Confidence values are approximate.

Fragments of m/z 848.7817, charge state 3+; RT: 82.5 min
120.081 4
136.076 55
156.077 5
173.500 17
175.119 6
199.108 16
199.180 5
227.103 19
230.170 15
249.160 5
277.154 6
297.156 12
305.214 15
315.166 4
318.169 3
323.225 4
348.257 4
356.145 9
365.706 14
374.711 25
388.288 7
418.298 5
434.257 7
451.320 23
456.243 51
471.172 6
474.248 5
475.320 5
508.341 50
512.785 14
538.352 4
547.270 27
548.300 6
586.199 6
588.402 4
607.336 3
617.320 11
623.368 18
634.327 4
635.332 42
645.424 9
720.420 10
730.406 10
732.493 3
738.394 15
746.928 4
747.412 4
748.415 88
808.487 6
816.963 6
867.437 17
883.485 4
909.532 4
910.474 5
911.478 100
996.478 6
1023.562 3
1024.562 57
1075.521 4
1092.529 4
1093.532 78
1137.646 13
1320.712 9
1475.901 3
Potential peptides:
1) (+304.21)-ENSIYLIGGSIPEEDDGK(+304.21) - 0.99
Chemical formula: C99[13C]14H180N22[15N]4O39; Calculated mass: 2543.3252 Da; Mass error: -0.8 ppm; Intensity explained: 75%; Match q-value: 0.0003; Organism: Rattus norvegicus; Order not shown by the fragments: G8-I11
Matched peaks: 451.320 y1 | 508.341 y2 | 623.368 y3 | 738.394 y4 | 867.437 y5 | 996.478 y6 | 1093.532 y7 | 547.270 y7²⁺ | 434.257 b1 | 548.300 b2 | 635.332 b3 | 748.415 b4 | 911.478 b5 | 1024.562 b6 | 1137.646 b7 | 1075.521 y7-H2O | 617.320 b3-H2O | 730.406 b4-H2O | 1320.712 b10-H2O | 607.336 a3 | 720.420 a4 | 883.485 a5 | 199.108 internal-PE-CO | 227.103 internal-PE | 249.160 internal-IY-CO | 277.154 internal-IY | 297.156 internal-NSI-H2O | 315.166 internal-NSI | 356.145 internal-PEE | 471.172 internal-PEED | 586.199 internal-PEEDD | 136.076 imm Y | 305.214 whole tag

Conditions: The analysed material came from Rattus norvegicus. Sample details: material: whole brain. The sample was digested using trypsin. MS2 spectra: HCD, acquired on Orbitrap Fusion.